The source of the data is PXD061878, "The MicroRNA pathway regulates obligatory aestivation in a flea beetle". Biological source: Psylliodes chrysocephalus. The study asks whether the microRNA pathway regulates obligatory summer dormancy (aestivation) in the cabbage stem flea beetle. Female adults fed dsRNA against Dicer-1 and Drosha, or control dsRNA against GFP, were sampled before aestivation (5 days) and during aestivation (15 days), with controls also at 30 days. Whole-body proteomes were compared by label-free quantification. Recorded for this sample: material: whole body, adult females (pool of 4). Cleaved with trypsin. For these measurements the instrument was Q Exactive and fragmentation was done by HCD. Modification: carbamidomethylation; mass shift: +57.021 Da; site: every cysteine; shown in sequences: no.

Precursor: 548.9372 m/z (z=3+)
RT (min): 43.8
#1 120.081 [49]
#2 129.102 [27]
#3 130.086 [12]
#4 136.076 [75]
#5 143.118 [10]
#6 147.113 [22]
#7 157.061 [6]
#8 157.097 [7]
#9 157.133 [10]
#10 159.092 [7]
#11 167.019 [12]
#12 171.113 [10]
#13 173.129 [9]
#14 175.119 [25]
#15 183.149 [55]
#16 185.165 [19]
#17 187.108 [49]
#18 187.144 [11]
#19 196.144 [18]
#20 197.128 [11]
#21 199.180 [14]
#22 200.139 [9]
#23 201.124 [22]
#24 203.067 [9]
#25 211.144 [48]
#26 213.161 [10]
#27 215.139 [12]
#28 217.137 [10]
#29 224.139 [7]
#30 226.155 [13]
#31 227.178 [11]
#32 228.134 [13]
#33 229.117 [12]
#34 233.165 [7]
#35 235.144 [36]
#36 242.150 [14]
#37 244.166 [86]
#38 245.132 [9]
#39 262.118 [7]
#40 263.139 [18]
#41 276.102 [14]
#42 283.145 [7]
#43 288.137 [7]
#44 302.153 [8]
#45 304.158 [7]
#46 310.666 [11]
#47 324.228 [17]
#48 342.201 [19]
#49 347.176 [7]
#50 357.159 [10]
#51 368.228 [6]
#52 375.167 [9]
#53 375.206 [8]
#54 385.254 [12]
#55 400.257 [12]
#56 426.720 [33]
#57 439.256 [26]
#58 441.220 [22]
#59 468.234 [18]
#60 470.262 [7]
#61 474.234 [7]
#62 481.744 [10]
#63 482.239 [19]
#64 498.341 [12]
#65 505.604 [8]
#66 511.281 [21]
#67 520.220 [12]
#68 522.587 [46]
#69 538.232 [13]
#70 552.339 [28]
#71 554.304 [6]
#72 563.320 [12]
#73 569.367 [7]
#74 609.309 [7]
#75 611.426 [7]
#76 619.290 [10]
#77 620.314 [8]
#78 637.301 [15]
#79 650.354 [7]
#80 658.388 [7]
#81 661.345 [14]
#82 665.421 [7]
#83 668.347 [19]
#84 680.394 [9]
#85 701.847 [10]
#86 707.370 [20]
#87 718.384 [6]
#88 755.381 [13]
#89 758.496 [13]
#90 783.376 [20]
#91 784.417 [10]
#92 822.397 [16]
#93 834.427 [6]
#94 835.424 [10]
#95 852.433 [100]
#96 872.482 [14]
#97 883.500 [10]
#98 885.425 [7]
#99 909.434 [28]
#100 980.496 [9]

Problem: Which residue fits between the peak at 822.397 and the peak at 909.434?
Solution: Between the peaks lies a gap of 87.037, matching serine (S), for which the residue mass is 87.032.

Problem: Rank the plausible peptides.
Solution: YVSMGVVSDGSYGVPK (99%)

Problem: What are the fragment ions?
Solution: y1-18 (129.10) | y1-17 (130.09) | Imm-Y (136.08) | y1 (147.11) | y2-18 (226.16) | a2 (235.14) | y2 (244.17) | b2-18 (245.13) | b2 (263.14) | internal-SMG (276.10) | internal-MGV (288.14) | internal-VSMG (375.17) | y4 (400.26) | b5-18 (520.22) | b5 (538.23) | y5 (563.32) | a6 (609.31) | b6-18 (619.29) | b6 (637.30) | y6 (650.35) | y7 (707.37) | y8 (822.40) | y9 (909.43)
Likely interfering peptide: IPILDIQPSNIHER, 3+, precursor 548.97. Ions: y1 (175.12) | b2 (211.14) | b3 (324.23) | y3 (441.22) | b5 (552.34) | y4 (554.30) | b6 (665.42) | y5 (668.35) | y6 (755.38) | y7 (852.43) | y8 (980.50)